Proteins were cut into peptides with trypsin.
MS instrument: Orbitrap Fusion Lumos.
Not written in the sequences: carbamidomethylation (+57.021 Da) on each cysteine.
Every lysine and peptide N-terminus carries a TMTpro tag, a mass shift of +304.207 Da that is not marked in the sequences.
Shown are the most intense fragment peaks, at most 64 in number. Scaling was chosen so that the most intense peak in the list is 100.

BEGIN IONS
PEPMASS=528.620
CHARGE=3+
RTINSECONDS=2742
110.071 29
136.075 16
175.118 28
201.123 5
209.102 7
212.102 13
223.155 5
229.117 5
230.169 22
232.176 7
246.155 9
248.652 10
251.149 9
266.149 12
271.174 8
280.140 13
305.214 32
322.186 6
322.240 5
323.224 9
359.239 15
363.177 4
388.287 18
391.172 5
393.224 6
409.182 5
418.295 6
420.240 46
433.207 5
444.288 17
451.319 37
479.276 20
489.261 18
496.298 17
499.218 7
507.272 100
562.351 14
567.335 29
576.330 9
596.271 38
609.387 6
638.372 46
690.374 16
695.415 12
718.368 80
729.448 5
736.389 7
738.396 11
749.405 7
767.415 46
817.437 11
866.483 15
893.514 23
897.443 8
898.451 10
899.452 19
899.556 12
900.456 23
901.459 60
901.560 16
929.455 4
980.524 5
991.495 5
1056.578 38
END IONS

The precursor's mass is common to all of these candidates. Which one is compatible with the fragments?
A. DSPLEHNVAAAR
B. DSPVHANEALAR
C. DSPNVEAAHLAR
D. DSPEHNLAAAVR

Candidate C. Matches (b and y ions) = 6 for A, 6 for B, 14 for C and 4 for D.

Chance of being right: 99%
What each peak is: 110.071: imm. H; 175.118: y1+; 201.123: VE-CO internal; 209.102: AH internal; 212.102: PN internal; 223.155: HL-CO internal; 229.117: VE internal; 246.155: y2+; 248.652: y4++; 251.149: HL internal; 280.140: AAH internal; 305.214: tag ion; 322.186: AHL internal; 359.239: y3+; 393.224: AAHL internal; 409.182: EAAH internal; 420.240: b1+; 479.276: a2+; 489.261: b2-H2O+; 496.298: y4+; 507.272: b2+; 567.335: y5+; 576.330: a3+; 638.372: y6+; 690.374: a4+; 718.368: b4+; 749.405: y7-H2O+; 767.415: y7+; 817.437: b5+; 866.483: y8+; 929.455: b6-NH3+; 980.524: y9+